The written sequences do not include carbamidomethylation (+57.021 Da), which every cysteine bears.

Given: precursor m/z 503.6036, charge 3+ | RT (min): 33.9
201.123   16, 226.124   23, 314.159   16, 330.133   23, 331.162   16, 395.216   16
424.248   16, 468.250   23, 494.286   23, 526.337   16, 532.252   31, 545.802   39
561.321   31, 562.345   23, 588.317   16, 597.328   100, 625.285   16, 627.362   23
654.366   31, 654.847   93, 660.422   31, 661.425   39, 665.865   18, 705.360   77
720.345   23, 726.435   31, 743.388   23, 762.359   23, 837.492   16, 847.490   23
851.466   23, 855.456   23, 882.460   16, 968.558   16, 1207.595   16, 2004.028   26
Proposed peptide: VTDPQLEVTLHEK, 0.99
Chemical formula: C66H109N17O23 | Theoretical neutral mass: 1507.7882 Da | Precursor mass error: +0.5 ppm | Share of listed intensity explained: 35% | Organism: Mus musculus | Order not fixed by the main ion series: P4-Q5, E7-V8, T9-K13
Peaks accounted for: b2 at 201.12 | y10-H2O++ at 588.32 | y10++ at 597.33 | y11++ at 654.85 | y12++ at 705.36 | y7 at 855.46 | b8 at 882.46 | y8 at 968.56

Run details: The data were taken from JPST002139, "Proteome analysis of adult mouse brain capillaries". Sample: Mus musculus. The sample: time: adult. Protein digestion was performed with trypsin. MS instrument: TripleTOF 5600.